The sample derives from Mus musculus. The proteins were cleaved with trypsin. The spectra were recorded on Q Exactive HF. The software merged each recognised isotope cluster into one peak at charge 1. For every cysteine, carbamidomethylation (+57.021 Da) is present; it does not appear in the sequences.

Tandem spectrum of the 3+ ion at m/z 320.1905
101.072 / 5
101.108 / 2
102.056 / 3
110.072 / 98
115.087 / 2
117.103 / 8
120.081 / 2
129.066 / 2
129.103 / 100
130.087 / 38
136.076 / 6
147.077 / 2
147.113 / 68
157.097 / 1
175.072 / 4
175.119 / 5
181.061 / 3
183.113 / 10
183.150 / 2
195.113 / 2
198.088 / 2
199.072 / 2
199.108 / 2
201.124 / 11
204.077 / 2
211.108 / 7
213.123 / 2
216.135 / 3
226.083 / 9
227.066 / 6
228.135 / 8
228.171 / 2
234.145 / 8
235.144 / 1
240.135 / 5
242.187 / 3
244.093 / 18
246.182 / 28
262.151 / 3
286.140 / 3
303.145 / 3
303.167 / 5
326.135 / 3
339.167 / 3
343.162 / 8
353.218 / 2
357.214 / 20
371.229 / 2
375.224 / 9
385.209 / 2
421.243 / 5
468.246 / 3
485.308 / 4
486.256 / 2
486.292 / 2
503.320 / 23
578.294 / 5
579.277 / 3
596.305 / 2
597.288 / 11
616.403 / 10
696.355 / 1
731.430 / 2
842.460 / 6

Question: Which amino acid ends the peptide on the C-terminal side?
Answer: Residue: lysine (K).

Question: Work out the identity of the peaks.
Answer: {"y1-18": 129.10, "y1": 147.11, "y1-17": 130.09, "y2": 246.18, "y4": 503.32, "y3-18": 357.21, "y5": 616.40, "y3": 375.22, "b2": 228.14, "b3": 343.16, "b2-17": 211.11, "y7-17": 842.46, "imm. Q": 101.07, "y7-18^2": 421.24, "y4-18": 485.31, "imm. E": 102.06, "b3-17": 326.14, "y2-18": 228.17, "imm. K": 101.11, "y4-17": 486.29, "internal IKE": 371.23, "internal DIKE": 486.26, "y6": 731.43, "internal IKE-18": 353.22, "b6-17": 696.36}

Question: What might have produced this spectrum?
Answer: VQDIKEVK
How sure: very high, 99%

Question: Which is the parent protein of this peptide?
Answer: Probable ribosome biogenesis protein RLP24 (Rsl24d1, Q99L28), residues 121 to 128; it is shared, with other genes numbering 1.